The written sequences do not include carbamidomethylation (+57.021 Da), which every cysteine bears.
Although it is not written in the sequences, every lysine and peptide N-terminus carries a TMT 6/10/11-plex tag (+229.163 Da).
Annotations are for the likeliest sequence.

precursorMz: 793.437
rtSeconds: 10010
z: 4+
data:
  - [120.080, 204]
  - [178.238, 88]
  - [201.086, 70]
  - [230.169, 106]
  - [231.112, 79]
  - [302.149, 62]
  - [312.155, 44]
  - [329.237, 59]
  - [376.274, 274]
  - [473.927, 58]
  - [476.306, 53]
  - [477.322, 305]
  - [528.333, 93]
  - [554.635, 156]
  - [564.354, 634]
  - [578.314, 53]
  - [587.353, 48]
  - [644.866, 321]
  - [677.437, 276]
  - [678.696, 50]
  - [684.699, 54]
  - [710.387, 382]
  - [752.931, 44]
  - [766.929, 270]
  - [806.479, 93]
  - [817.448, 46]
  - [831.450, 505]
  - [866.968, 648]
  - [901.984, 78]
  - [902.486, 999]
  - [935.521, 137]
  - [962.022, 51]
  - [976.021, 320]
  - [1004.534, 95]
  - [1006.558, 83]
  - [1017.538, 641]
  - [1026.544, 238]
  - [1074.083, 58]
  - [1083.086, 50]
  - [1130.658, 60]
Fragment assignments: y1+ +K at 376.274 | y2+ +T at 477.322 | y3+ +S at 564.354 | y4+ +I at 677.437 | y5+ +E at 806.479 | y6+ +E at 935.521 | y7+ +A at 1006.558 | b1+ +V at 329.237 | b2+ +F at 476.306 | b6++ at 587.353 | b7++ +D at 644.866 | b8++ +M at 710.387 | b9++ +L at 766.929 | b10++ +E at 831.450 | b11++ +A at 866.968 | b12++ +A at 902.486 | b13++ +F at 976.021 | b14++ +T at 1026.544 | b15++ +L at 1083.086 | b14-H2O++ at 1017.538 | b15-H2O++ at 1074.083 | internal EA at 201.086 | F immonium at 120.080 | tag ion at 230.169
Assignment: VFPNKEDMLEAAFTLAEEISTK, 99%
Monoisotopic mass: 3169.7189 Da; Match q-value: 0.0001; From protein: Enoyl-CoA hydratase 1 (ECH1, A0ABI8AAK7); Precursor neutral mass: 3169.719 Da; Order not fixed by the main ion series: P3-E6

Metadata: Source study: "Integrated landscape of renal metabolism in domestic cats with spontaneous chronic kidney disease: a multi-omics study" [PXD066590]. Species of origin: Felis catus. Recorded for this sample: material: kidney cortex. The digest was prepared with trypsin. MS used: Orbitrap Fusion Lumos.